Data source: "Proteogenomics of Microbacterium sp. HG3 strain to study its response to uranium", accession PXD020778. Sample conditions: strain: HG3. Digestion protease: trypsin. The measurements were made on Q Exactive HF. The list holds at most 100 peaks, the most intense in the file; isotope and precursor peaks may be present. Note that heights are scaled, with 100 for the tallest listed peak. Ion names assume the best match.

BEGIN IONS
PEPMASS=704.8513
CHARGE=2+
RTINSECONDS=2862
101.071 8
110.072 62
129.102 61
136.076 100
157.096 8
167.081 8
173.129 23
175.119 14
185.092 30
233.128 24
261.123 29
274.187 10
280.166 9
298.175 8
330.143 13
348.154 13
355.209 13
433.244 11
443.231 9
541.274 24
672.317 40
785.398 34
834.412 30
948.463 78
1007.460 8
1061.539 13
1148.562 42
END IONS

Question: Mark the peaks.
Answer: y3 +HAK 355.209, y5 +GE 541.274, y6 +M 672.317, y7 +L 785.398, y8 +Y 948.463, y9 +I 1061.539, y10 +S 1148.562, b2 +YP 261.123, b3 +S 348.154, y1-18 129.102, b3-18 330.143, b4-18 443.231, a2 233.128, PS-28 internal 157.096, PS-18 internal 167.081, PS internal 185.092, PSI-18 internal 280.166, PSI internal 298.175, imm H 110.072, imm Y 136.076

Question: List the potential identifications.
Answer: YPSIYLMGEHAK, 99%